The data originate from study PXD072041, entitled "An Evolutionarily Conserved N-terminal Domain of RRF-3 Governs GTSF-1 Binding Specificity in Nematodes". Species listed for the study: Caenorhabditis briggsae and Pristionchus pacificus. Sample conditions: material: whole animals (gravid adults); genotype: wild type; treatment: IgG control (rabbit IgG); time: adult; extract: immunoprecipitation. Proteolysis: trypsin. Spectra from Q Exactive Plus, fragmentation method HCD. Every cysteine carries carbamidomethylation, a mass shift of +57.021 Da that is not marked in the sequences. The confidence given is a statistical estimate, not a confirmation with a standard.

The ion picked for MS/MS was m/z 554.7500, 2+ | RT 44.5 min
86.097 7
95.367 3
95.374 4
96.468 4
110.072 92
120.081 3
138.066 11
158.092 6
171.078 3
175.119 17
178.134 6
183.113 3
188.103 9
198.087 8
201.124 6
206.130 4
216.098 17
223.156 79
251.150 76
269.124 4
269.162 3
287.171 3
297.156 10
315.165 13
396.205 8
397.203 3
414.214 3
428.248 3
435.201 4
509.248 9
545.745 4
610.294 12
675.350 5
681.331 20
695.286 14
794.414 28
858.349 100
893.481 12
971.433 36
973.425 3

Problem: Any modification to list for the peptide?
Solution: No, there is none to report.

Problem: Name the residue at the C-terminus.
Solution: R (arginine).

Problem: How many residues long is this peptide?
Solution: Length: 8 residues.

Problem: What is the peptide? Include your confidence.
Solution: HLYMEMER (very strong)

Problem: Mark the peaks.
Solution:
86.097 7 imm. L/I
95.367 3 ?
95.374 4 ?
96.468 4 ?
110.072 92 imm. H
120.081 3 ?
138.066 11 ?
158.092 6 y1-NH3
171.078 3 ?
175.119 17 y1
178.134 6 ?
183.113 3 ?
188.103 9 ?
198.087 8 ?
201.124 6 ?
206.130 4 ?
216.098 17 ?
223.156 79 a2
251.150 76 b2
269.124 4 ?
269.162 3 ?
287.171 3 ?
297.156 10 ?
315.165 13 ?
396.205 8 b3-H2O
397.203 3 ?
414.214 3 b3
428.248 3 ?
435.201 4 y3
509.248 9 ?
545.745 4 precursor-H2O^2
610.294 12 ?
675.350 5 ?
681.331 20 ?
695.286 14 y5
794.414 28 ?
858.349 100 y6
893.481 12 ?
971.433 36 y7
973.425 3 ?

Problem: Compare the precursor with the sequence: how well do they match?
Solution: theoretical_mz=554.7493; error=+1.2 ppm.

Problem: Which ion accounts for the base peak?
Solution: The ion at m/z 858.349 is y6, corresponding to the last 6 residues (YMEMER), charge 1+.

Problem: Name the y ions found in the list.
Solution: y1, y3, y5, y6 and y7.

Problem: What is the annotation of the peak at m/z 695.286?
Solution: The annotation at m/z 695.286 is y5, which stands for the last 5 residues (MEMER), charge 1+.